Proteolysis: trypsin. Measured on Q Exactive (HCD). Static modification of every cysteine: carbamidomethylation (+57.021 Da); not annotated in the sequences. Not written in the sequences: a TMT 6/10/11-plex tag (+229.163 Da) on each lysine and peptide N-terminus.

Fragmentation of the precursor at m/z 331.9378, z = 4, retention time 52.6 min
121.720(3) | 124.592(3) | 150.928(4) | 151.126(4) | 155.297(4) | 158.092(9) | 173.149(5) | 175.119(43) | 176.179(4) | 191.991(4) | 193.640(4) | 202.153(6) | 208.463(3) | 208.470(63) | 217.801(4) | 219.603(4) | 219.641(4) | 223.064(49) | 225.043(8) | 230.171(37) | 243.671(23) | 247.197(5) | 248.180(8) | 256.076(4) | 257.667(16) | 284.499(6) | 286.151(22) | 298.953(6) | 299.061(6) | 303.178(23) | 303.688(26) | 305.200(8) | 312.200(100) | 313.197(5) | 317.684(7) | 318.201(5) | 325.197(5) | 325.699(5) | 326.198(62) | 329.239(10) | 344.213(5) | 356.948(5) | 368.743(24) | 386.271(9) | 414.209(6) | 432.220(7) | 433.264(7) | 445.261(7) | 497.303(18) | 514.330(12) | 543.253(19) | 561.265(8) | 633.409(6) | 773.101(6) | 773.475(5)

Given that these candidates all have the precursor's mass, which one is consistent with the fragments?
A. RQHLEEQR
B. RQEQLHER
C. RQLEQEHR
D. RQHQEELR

Answer: A

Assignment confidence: 99%
Explained peaks:
326.198 b3++
175.119 y1
230.171 whole tag
303.178 y2
286.151 y2-NH3
543.253 y4-H2O
497.303 b2-NH3
257.667 b2++
514.330 b2
158.092 y1-NH3
386.271 b1
561.265 y4
432.220 y3
317.684 b3-NH3++
414.209 y3-H2O
217.801 b3+++
193.640 b1++